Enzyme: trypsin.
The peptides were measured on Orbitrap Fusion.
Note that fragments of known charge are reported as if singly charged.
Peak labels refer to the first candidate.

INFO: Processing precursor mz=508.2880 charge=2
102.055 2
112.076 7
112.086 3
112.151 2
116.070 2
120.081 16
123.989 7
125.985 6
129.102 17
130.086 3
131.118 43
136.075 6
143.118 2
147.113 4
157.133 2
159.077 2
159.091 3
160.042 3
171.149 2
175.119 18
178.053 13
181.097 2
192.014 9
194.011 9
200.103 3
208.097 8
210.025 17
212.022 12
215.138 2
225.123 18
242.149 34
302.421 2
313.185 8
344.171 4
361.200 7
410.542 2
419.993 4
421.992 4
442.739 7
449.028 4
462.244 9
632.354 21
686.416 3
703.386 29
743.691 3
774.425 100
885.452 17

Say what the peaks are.
imm R-NH3 112.09, imm W 159.09, y1+ 175.12, internal QA 200.10, internal IT 215.14, b2-NH3+ 225.12, b2+ 242.15, b3+ 313.19, y2-NH3+ 344.17, y2+ 361.20, y8-H2O++ 442.74, y3+ 462.24, y5+ 632.35, y6+ 703.39, y7+ 774.43, y8-NH3+ 885.45

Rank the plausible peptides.
LQAAGITWR (prob. 0.99)

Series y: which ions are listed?
y1, y2, y3, y5, y6 and y7.